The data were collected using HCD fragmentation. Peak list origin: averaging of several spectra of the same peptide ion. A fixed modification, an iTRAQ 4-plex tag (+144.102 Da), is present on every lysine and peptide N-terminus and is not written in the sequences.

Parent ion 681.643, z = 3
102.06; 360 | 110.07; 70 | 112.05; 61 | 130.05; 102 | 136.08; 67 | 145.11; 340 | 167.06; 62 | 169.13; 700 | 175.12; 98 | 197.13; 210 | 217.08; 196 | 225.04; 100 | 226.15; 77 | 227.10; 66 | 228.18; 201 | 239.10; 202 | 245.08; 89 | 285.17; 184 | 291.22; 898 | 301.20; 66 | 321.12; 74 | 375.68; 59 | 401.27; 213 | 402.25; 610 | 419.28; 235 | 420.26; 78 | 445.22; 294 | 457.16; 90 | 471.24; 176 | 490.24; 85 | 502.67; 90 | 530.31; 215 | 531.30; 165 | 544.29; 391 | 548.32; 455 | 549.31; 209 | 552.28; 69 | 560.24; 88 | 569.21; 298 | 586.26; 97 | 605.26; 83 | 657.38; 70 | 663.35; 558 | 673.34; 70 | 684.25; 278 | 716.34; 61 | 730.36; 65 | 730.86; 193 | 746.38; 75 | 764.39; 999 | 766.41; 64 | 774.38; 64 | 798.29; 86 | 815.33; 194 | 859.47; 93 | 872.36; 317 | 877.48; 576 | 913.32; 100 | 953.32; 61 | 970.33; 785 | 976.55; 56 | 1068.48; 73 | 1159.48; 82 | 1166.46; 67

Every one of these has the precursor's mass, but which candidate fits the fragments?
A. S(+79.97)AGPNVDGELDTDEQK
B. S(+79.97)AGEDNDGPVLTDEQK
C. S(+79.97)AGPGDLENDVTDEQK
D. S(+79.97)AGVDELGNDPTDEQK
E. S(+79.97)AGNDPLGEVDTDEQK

The answer is B.

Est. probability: 0.99
Peak identities:
ion	m/z
immonium E	102.06
cleaved tag	145.11
int. PV-CO	169.13
int. PV	197.13
int. TD	217.08
int. ED	245.08
b2-H3PO4+	285.17
y1+	291.22
y2-H2O+	401.27
y2-NH3+	402.25
y2+	419.28
b4-H3PO4+	471.24
y3-H2O+	530.31
y3+	548.32
b4+	569.21
b5-H3PO4+	586.26
y4+	663.35
b5+	684.25
y5-H2O+	746.38
y5+	764.39
b6+	798.29
b7-H3PO4+	815.33
y6-H2O+	859.47
b8-H3PO4+	872.36
y6+	877.48
b7+	913.32
b8+	970.33
y7+	976.55
b10-H3PO4+	1068.48
b10+	1166.46